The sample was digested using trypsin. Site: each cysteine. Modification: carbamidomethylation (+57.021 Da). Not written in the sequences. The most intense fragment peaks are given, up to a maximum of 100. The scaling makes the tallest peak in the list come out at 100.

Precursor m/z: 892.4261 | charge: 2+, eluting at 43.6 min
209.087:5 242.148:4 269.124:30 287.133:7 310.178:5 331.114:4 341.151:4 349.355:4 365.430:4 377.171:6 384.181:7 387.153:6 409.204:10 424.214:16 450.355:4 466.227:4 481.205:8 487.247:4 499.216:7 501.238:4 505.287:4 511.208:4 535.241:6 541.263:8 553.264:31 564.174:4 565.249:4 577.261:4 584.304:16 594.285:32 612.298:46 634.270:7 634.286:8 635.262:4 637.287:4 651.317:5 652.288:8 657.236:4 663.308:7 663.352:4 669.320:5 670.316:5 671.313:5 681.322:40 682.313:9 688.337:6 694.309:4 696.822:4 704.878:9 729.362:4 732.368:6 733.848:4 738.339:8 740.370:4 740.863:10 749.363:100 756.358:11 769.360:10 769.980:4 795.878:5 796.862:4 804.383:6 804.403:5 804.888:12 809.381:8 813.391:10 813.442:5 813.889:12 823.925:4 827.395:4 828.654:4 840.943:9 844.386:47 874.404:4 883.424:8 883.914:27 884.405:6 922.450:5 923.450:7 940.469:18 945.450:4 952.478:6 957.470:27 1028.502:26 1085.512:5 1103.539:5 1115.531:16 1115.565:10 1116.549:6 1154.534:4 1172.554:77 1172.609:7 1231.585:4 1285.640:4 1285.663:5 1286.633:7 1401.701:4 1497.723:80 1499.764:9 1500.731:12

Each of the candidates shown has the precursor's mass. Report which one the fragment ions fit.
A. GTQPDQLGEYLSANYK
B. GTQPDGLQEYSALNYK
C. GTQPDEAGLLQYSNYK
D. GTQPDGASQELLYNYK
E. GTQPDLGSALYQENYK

Chosen: E (GTQPDLGSALYQENYK). Number of matched b and y ions: 10 for A, 11 for B, 9 for C, 10 for D and 23 for E.

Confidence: 99%
What each peak is:
  310.178 y2 +YK
  424.214 y3 +N
  553.264 y4 +E
  681.322 y5 +Q
  844.386 y6 +Y
  957.470 y7 +L
  1028.502 y8 +A
  1115.531 y9 +S
  1172.554 y10 +G
  1285.640 y11 +L
  1497.723 y13 +PD
  749.363 y13^2+
  813.391 y14^2+ +Q
  287.133 b3 +GTQ
  384.181 b4 +P
  499.216 b5 +D
  612.298 b6 +L
  669.320 b7 +G
  756.358 b8 +S
  827.395 b9 +A
  940.469 b10 +L
  1103.539 b11 +Y
  1231.585 b12 +Q
  535.241 y4-18
  663.308 y5-18
  1154.534 y10-18
  740.370 y13-18^2+
  740.863 y13-17^2+
  804.383 y14-18^2+
  804.888 y14-17^2+
  269.124 b3-18
  481.205 b5-18
  594.285 b6-18
  651.317 b7-18
  652.288 b7-17
  738.339 b8-18
  809.381 b9-18
  922.450 b10-18
  923.450 b10-17
  1085.512 b11-18
  584.304 a6
  883.424 precursor-18^2+
  883.914 precursor-17^2+
  541.263 int(PDLGSA)
  813.889 y14^2+ M+1